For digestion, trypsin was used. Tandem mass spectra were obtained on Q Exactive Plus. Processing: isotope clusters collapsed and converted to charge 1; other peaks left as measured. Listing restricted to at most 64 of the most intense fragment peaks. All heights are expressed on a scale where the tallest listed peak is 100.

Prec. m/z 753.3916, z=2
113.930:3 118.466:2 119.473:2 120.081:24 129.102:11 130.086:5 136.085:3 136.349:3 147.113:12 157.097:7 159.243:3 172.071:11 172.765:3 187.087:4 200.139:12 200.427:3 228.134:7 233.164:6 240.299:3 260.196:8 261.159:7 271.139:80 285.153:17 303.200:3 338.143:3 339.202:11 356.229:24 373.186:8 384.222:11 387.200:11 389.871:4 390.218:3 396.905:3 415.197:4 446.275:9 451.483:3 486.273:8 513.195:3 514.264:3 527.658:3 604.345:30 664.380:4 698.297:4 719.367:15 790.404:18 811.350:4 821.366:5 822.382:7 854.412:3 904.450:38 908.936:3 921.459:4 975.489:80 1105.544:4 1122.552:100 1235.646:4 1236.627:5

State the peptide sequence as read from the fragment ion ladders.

The precursor m/z of 753.3916 at charge 2+ translates to a neutral mass of 1504.769 Da.

y-ion series, C-terminus onward, starting at 19.018 (water plus a proton):
y1 147.113: +128.095 = K
y2 260.196: +113.083 = L/I
y3 446.275: +186.079 = W
y5 604.345: +158.070 = a gap consistent with A + S, or G + T
y6 719.367: +115.022 = D
y7 790.404: +71.037 = A
y8 904.450: +114.046 = N
y9 975.489: +71.039 = A
y10 1122.552: +147.063 = F
y11 1235.646: +113.094 = L/I
MH+ - last y ion: 270.13 = a gap consistent with N + R

The b series is read from the N-terminus and starts from a proton (1.007):
b ion 157.097: +156.090 = a gap consistent with R, or G + V
b ion 271.139: +114.042 = N
b ion 384.222: +113.083 = L/I

These singly charged ions give only part of the sequence: (156.090 Da)NLFANAD(158.070 Da)WLK. L is written for L/I.

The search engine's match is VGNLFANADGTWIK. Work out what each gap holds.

Gap 156.090 -> VG (156.090)
Gap 158.070 -> GT (158.069)
The whole peptide comes to 1504.767 Da, against 1504.769 measured.

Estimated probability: 99%
Peak annotations:
  120.081 F immonium
  129.102 a2+
  130.086 y1-NH3+
  147.113 y1+
  157.097 b2+
  172.071 int GN
  200.139 int NL-CO
  228.134 int NL
  233.164 int LF-CO
  260.196 y2+
  261.159 int LF
  271.139 b3+
  285.153 int GNL
  356.229 a4+
  384.222 b4+
  446.275 y3+
  514.264 b5-NH3+
  604.345 y5+
  719.367 y6+
  790.404 y7+
  904.450 y8+
  975.489 y9+
  1122.552 y10+
  1235.646 y11+